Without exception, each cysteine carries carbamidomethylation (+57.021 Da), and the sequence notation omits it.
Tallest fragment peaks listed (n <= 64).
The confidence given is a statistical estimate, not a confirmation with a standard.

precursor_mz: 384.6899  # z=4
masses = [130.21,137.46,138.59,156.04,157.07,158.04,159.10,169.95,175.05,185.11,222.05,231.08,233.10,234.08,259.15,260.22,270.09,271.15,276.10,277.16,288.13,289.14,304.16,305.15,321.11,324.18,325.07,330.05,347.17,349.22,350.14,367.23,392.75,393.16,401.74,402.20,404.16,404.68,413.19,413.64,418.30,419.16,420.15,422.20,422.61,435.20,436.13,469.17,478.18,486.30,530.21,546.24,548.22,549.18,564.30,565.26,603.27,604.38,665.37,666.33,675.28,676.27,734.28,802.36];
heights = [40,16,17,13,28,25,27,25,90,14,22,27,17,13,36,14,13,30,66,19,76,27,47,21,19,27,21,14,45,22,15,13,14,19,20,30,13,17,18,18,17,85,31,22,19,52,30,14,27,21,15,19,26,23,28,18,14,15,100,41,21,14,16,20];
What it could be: {"RFDEWHTEFLR": "99%"}
Mods: none | Chemical formula: C71H98N20O19 | Explained intensity: 47% | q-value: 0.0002 | Protein: Uncharacterized protein (Tery_2341, Q112L3) | Organism: Trichodesmium erythraeum | Residues whose order the peaks leave open: R1-F2
Fragment matches: y1-H2O = 157.07, immonium W = 159.10, y1 = 175.05, y2-NH3 = 271.15, a2 = 276.10, y2 = 288.13, b2 = 304.16, y6 2+ = 401.74, b3 = 419.16, b3 isotope = 420.15, y3 = 435.20, b4-H2O = 530.21, y4-H2O = 546.24, b4 = 548.22, y4 = 564.30, y5 = 665.37, y5 isotope = 666.33, b5 = 734.28, y6 = 802.36

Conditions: The sample material stems from Trichodesmium erythraeum IMS101. The proteins had been digested by trypsin. Instrument of acquisition: Orbitrap Fusion. Fragment m/z values are accurate only to about 0.5.